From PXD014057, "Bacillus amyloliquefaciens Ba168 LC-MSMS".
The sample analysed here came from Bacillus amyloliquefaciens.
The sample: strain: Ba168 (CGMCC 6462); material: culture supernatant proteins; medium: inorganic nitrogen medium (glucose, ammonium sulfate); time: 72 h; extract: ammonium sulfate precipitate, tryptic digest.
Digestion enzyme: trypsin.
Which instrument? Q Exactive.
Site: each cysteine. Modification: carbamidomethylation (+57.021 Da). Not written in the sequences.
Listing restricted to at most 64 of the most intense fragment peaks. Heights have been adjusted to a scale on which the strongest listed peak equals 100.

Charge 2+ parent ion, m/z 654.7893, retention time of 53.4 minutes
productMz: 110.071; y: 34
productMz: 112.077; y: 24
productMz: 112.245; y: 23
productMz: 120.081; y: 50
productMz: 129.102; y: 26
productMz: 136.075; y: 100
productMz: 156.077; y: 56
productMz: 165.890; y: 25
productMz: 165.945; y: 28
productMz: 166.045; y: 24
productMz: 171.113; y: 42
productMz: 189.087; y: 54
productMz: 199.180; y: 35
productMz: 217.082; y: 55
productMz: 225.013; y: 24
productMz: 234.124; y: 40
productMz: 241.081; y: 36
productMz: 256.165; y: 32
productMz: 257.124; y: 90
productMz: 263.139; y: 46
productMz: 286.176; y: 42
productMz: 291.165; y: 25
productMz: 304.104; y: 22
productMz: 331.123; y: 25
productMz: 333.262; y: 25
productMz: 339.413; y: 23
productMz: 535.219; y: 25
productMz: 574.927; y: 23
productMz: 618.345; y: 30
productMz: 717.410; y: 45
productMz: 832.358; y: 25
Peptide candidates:
- SENFGCLMITH (99%)
Elemental formula: C55H85N15O18S2; Theoretical neutral mass: 1307.5638 Da; Precursor mass error: +0.2 ppm; Share of listed intensity explained: 34%; Bonds covered: 5 of 10; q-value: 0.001; Observed mass: 1307.564 Da
Ions assigned:
H immonium: 110.071
F immonium: 120.081
y1: 156.077
a2: 189.087
b2: 217.082
y2: 257.124
b3: 331.123
b5: 535.219